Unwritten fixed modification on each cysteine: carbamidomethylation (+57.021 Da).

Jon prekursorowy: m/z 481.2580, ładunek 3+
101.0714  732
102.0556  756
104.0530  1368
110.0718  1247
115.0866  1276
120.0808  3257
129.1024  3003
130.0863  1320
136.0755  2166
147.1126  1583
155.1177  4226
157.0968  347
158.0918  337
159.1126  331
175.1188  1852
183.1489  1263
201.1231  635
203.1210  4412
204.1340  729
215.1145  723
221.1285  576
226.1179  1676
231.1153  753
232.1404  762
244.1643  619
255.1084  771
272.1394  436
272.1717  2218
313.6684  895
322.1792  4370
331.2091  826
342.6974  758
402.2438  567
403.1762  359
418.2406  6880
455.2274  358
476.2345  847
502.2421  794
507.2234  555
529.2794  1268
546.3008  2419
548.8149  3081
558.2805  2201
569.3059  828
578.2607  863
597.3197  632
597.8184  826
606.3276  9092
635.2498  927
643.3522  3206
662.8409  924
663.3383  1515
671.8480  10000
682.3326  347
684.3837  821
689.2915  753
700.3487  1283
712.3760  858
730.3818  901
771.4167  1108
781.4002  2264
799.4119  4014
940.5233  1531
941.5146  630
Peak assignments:
| m/z | ion |
|---|---|
| 175.1188 | y1 +R |
| 232.1404 | y2 +G |
| 331.2091 | y3 +V |
| 418.2406 | y4 +S |
| 546.3008 | y5 +Q |
| 643.3522 | y6 +P |
| 322.1792 | y6^2 |
| 730.3818 | y7 +S |
| 940.5233 | y9 +PL |
| 548.8149 | y10^2 +R |
| 606.3276 | y11^2 +D |
| 671.8480 | y12^2 +M |
| 231.1153 | b2 +VM |
| 502.2421 | b4 +DR |
| 712.3760 | b6 +PL |
| 799.4119 | b7 +S |
| 158.0918 | y1-NH3 |
| 215.1145 | y2-NH3 |
| 313.6684 | y6-NH3^2 |
| 597.3197 | y11-H2O^2 |
| 597.8184 | y11-NH3^2 |
| 662.8409 | y12-H2O^2 |
| 663.3383 | y12-NH3^2 |
| 781.4002 | b7-H2O |
| 203.1210 | a2 |
| 684.3837 | a6 |
| 771.4167 | a7 |
| 129.1024 | int(VG-CO) |
| 157.0968 | int(VG) |
| 201.1231 | int(LS) |
| 226.1179 | int(PQ) |
| 403.1762 | int(MDR) |
| 101.0714 | imm(Q) |
| 104.0530 | imm(M) |
What it could be: {"VMDRPLSPQSVGR": "99%"}
Modifications: none | Chemical formula: C60H104N20O19S | Calculated mass: 1440.7507 Da | Matched intensity: 68% | Bond coverage: 11 of 12 | Precursor neutral mass: 1440.752 Da | Order taken from the database: P5-L6

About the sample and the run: Salivary glands of four mature females per species dissected, sonicated in extraction buffer, centrifuged; reduced, alkylated, 2D Clean-Up Kit, in-solution trypsin digestion; nanoLC-ESI Q Exactive Plus, positive mode. Sample conditions: material: salivary glands (mature females); extract: soluble protein, trypsin digest. The peptides come from proteins digested with trypsin. Acquisition instrument: Q Exactive Plus.